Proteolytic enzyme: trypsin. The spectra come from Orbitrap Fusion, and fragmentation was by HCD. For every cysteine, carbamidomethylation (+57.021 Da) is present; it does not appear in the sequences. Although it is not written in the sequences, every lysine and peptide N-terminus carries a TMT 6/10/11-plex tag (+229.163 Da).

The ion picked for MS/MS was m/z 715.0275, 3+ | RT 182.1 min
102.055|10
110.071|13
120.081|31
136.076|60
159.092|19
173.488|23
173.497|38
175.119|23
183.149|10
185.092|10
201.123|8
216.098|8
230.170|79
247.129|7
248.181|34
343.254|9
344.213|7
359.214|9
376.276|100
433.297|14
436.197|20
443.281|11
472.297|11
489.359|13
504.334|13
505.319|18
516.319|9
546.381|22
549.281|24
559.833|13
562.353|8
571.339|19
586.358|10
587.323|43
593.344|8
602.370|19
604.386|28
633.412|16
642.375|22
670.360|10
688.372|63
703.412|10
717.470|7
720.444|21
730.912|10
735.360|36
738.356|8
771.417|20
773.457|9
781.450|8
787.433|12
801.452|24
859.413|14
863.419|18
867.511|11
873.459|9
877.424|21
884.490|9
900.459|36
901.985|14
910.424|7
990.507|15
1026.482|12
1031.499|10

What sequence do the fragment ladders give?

The neutral mass of the precursor (m/z 715.0275, 3+) is 2142.061 Da.

y series read C-terminus first; origin at water plus a proton (19.018):
y1 175.119: +156.101 = R
y3 436.197: +261.078 = a gap, perhaps C(+57.02) + T, or M(+15.99) + N
y4 549.281: +113.084 = L/I
y5 735.360: +186.079 = W
y6 863.419: +128.059 = Q
y7 1026.482: +163.063 = Y
Beyond the last y ion, up to the whole peptide (MH+): 1116.59 = residues left unassigned

b series | from N-terminus | start H+ (1.007):
b1 359.214: +358.207 = E with the terminal +229.16
b2 472.297: +113.083 = L/I
b3 587.323: +115.026 = D
b4 688.372: +101.049 = T
b5 801.452: +113.080 = L/I

The complement of y 1026.482 lies 316.14 from b 801.452: a gap, perhaps C(+57.02) + R

The steps fix ELDTL[gap 316.14]YQWL[gap 261.078]R, where a mass stands for residues that they leave open. Leu and Ile weigh the same, so both are written L.

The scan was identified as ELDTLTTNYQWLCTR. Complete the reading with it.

316.14 = TTN (calculated 316.138)
261.078 = C[Carbamidomethyl]T (calculated 261.078)
The peptide's calculated mass is 2142.062 Da.

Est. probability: 0.99
Identified fragments:
* 102.06 = imm(E)
* 136.08 = imm(Y)
* 159.09 = imm(W)
* 175.12 = y1+
* 230.17 = intact tag
* 359.21 = b1+
* 436.20 = y3+
* 472.30 = b2+
* 549.28 = y4+
* 587.32 = b3+
* 670.36 = b4-H2O+
* 688.37 = b4+
* 735.36 = y5+
* 773.46 = a5+
* 801.45 = b5+
* 863.42 = y6+
* 884.49 = b6-H2O+
* 1026.48 = y7+